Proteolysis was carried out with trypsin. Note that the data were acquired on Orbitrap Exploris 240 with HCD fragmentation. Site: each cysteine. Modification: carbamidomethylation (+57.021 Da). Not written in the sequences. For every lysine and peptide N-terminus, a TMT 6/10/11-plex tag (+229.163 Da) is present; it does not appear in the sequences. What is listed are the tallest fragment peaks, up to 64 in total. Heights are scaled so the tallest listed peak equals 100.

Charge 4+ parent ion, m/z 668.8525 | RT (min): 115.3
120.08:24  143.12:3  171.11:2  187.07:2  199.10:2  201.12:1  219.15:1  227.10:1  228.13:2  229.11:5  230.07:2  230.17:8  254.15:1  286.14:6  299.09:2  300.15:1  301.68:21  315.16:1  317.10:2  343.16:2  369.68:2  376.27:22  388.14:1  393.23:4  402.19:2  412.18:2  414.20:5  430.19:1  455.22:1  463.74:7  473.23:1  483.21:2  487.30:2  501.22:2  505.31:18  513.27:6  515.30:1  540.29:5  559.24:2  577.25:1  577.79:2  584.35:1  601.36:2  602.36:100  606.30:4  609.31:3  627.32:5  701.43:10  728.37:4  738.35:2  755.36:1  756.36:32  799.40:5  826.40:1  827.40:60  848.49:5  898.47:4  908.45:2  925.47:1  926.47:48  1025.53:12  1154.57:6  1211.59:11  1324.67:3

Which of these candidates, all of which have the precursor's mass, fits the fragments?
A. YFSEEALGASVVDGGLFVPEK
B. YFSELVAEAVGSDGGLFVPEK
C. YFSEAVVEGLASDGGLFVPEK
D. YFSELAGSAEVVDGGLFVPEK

Pick C, YFSEAVVEGLASDGGLFVPEK.

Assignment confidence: very strong
Explained peaks: 376.27 = y(1); 505.31 = y(2); 602.36 = y(3); 301.68 = y(3)^2; 701.43 = y(4); 848.49 = y(5); 393.23 = b(1); 540.29 = b(2); 627.32 = b(3); 756.36 = b(4); 827.40 = b(5); 926.47 = b(6); 1025.53 = b(7); 1154.57 = b(8); 1211.59 = b(9); 1324.67 = b(10); 487.30 = y(2)-18; 584.35 = y(3)-18; 609.31 = b(3)-18; 738.35 = b(4)-18; 908.45 = b(6)-18; 728.37 = a(4); 799.40 = a(5); 898.47 = a(6); 143.12 = internal-AV-28; 171.11 = internal-AV; 187.07 = internal-EG; 199.10 = internal-PE-28; 201.12 = internal-VE-28; 227.10 = internal-PE; 228.13 = internal-GGL; 229.11 = internal-VE; 230.07 = internal-DGG; 286.14 = internal-VEG; 300.15 = internal-EAV; 317.10 = internal-SDGG; 343.16 = internal-DGGL; 473.23 = internal-FVPE; 120.08 = Imm-F; 230.17 = cleaved tag